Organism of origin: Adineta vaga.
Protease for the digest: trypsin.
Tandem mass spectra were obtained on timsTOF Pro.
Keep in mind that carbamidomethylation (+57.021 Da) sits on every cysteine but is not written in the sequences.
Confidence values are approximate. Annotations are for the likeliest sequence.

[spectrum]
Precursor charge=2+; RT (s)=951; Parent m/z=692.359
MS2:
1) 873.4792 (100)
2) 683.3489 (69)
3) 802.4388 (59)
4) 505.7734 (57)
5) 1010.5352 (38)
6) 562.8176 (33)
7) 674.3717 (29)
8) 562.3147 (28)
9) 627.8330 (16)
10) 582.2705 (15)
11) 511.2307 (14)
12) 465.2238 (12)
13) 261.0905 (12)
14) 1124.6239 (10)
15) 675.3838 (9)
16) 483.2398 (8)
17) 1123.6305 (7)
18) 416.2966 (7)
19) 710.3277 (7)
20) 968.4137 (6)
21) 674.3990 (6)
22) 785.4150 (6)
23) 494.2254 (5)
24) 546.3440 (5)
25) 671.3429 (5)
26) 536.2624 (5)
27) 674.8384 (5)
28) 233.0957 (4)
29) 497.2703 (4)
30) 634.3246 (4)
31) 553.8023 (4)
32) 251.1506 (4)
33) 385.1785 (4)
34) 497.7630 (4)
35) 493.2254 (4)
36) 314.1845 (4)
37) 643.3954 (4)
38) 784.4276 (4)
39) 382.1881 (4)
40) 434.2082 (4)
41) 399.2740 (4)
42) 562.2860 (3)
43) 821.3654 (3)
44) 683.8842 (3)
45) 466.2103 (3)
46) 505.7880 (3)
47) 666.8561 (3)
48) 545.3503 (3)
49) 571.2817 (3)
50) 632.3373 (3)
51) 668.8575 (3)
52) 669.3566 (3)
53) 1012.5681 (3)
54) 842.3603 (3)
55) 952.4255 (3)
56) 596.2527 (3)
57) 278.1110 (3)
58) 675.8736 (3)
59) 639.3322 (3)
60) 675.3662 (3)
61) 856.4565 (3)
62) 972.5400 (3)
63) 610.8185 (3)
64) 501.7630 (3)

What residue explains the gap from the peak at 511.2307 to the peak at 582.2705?
The step is 71.0398; alanine (A) has residue mass 71.0371 and matches it.

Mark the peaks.
- y3, 416.2966
- y6, 802.4388
- y7, 873.4792
- y8, 1010.5352
- y8²⁺, 505.7734
- y9, 1123.6305
- y9²⁺, 562.3147
- y10²⁺, 627.8330
- b2, 261.0905
- b4, 511.2307
- b5, 582.2705
- b6, 710.3277
- b8, 968.4137
- y3-NH3, 399.2740
- y6-H2O, 784.4276
- y6-NH3, 785.4150
- y7-NH3, 856.4565
- y9-NH3²⁺, 553.8023
- b4-H2O, 493.2254
- b7-H2O, 821.3654
- a2, 233.0957
- a4, 483.2398
- p-H2O²⁺, 683.3489
- LH internal, 251.1506
- MLH internal, 382.1881
- y9²⁺ M+1, 562.8176
- y9 M+1, 1124.6239

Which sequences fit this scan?
* EMLHAQEEIKR	near certain, 99%

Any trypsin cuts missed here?
1, on the C-terminal side of K10.

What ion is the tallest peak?
m/z 873.4792 represents y7, namely the last 7 residues (AQEEIKR), charge 1+.

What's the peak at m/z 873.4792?
What appears at m/z 873.4792 is y7, namely the last 7 residues (AQEEIKR), charge 1+.

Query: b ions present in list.
b2, b4, b5, b6 and b8.